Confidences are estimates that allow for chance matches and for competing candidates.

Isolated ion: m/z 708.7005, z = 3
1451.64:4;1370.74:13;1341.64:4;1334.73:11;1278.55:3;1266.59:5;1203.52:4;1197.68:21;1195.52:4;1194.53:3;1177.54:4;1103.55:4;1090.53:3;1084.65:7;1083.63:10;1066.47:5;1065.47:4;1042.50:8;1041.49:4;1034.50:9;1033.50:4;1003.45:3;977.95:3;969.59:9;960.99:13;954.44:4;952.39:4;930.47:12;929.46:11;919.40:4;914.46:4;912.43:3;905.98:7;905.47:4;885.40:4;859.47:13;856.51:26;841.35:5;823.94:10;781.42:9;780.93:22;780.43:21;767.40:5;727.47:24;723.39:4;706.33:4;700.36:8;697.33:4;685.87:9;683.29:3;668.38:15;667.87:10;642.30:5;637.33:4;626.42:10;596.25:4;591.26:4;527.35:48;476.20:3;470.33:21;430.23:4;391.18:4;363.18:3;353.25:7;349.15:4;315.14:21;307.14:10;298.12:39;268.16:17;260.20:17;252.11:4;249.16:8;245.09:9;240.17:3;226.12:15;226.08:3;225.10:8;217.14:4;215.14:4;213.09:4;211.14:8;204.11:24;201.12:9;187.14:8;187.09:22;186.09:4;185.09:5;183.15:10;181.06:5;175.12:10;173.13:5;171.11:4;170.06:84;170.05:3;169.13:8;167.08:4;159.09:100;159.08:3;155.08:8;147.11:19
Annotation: 147.11 = y1 +K, 260.20 = y2 +I, 187.14 = y3 2+ +L, 470.33 = y4 +P, 527.35 = y5 +G, 626.42 = y6 +V, 727.47 = y7 +T, 856.51 = y8 +E, 969.59 = y9 +I, 1083.63 = y10 +N, 1197.68 = y11 +N, 1334.73 = y12 +H, 667.87 = y12 2+, 780.43 = y14 2+ +PQ, 823.94 = y15 2+ +S, 905.47 = y16 2+ +Y, 315.14 = b2 +WQ, 723.39 = y13-NH3 2+, 960.99 = y17-NH3 2+, 298.12 = b2-NH3, 155.08 = GP internal, 167.08 = SP-H2O internal, 173.13 = TV-CO internal, 183.15 = PL-CO internal, 185.09 = SP internal, 201.12 = TV internal, 211.14 = PL internal, 226.12 = PQ internal, 252.11 = HN internal, 268.16 = GPL internal, 363.18 = PQH internal, 591.26 = PQHNN internal, 159.09 = imm(W), 668.38 = y12 2+ 13C, 780.93 = y14 2+ 13C, 905.98 = y16 2+ 13C
Putative IDs:
1) WQYSPQHNNIETVGPLIK 0.99
Modified residues: none
Explained intensity: 56%

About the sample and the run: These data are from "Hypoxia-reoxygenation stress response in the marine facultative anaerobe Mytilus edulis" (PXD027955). Species: Mytilus edulis. Recorded for this sample: material: digestive gland mitochondria; extract: phosphoprotein enrichment; treatment: hypoxia-reoxygenation (10 min anoxia, 15 min reoxygenation). Protein digestion was performed with trypsin. MS instrument: Q Exactive.